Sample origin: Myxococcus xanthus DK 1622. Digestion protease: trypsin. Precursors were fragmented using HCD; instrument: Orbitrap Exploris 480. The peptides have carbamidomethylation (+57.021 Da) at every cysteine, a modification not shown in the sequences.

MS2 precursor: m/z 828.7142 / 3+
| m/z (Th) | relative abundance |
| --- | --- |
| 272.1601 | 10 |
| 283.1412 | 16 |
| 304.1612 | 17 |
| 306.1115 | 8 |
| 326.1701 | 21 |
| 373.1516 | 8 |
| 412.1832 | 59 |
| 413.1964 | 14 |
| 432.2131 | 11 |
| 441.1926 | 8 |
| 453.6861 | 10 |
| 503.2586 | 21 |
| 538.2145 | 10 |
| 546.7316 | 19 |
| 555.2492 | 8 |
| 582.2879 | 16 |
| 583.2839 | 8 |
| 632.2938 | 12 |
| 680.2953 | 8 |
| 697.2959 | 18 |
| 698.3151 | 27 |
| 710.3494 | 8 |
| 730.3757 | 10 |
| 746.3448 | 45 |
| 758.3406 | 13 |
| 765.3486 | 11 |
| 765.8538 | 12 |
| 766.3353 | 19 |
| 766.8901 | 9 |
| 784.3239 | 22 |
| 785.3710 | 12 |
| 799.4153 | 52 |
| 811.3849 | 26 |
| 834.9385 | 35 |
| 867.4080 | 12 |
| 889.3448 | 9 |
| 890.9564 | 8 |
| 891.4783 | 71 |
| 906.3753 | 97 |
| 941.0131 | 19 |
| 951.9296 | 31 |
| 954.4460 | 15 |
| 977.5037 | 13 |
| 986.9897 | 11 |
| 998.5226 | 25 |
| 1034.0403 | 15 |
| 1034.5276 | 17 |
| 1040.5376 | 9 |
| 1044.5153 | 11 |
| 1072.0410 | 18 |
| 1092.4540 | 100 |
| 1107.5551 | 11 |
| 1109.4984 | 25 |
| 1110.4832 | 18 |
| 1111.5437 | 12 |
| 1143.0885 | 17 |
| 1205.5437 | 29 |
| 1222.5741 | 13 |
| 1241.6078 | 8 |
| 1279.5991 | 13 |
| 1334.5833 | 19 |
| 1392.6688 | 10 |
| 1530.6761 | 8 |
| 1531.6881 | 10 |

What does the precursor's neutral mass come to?
2483.121 Da, obtained as 3 × (m/z − 1.00728).

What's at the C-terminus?
Arginine (R).

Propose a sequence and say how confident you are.
1) AVPNAEPGMSPVEIWCNEAQER, probability 99%

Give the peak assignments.
304.1612 = y2; 503.2586 = y4; 632.2938 = y5; 746.3448 = y6; 906.3753 = y7; 453.6861 = y7++; 1092.4540 = y8; 546.7316 = y8++; 1205.5437 = y9; 1334.5833 = y10; 765.8538 = y12++; 951.9296 = y16++; 582.2879 = b6; 867.4080 = b9; 954.4460 = b10; 1279.5991 = b13; 1392.6688 = b14; 889.3448 = y7-NH3; 538.2145 = y8-NH3++; 283.1412 = internal-PNA; 326.1701 = internal-PVE; 373.1516 = internal-PGMS; 412.1832 = internal-PNAE; 785.3710 = internal-PVEIWC